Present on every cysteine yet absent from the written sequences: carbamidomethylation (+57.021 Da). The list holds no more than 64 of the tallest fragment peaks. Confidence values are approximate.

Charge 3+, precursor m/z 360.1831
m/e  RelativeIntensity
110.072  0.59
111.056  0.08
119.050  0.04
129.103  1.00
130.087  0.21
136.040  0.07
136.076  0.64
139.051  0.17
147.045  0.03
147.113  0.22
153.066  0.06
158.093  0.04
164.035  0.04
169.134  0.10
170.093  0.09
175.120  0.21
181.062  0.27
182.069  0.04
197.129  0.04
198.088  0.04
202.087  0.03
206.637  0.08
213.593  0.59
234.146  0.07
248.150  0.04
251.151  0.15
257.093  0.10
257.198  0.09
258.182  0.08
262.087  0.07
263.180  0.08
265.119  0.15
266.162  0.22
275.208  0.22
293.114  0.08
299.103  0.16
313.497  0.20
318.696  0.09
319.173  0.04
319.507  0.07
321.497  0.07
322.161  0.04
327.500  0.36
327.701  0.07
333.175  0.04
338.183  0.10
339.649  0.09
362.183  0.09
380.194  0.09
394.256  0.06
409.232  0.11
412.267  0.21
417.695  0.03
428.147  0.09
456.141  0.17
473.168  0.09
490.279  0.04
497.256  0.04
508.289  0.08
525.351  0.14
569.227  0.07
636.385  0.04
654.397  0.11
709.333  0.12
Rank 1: NM[Oxidation]YELHKK
Match confidence: 0.99
Modifications: oxidation on M2
Molecular formula: C47H75N13O14S
Monoisotopic mass: 1077.5277 Da
Error: -0.2 ppm
Bond coverage: 6 of 7
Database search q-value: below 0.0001
Order not fixed by the main ion series: N1-M2
Ion assignments:
- imm H, 110.072
- y1-H2O, 129.103
- y1-NH3, 130.087
- imm Y, 136.076
- y1, 147.113
- b2-CH4SO, 198.088
- y3 2+, 206.637
- y2-H2O, 257.198
- y2-NH3, 258.182
- b2, 262.087
- y4 2+, 263.180
- y2, 275.208
- y5-H2O 2+, 318.696
- y5 2+, 327.701
- internal ELH-H2O, 362.183
- internal ELH, 380.194
- y3-H2O, 394.256
- y6 2+, 409.232
- y3, 412.267
- internal ELHK, 508.289
- y4, 525.351
- y5-H2O, 636.385
- y5, 654.397

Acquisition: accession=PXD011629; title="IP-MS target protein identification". Antibody cross-linked to CNBr-activated Sepharose 4B, pull-down from membrane or nuclear extracts; target band excised from Coomassie-stained SDS-PAGE, in-gel digested; LC-MS/MS on Q Exactive or LTQ Orbitrap Velos. Conditions of this sample: material: SDS-PAGE gel band of immunoprecipitate; treatment: immunoprecipitation with monoclonal antibody; extract: antibody pull-down, in-gel digest. Digested with trypsin. Precursor fragmentation: HCD.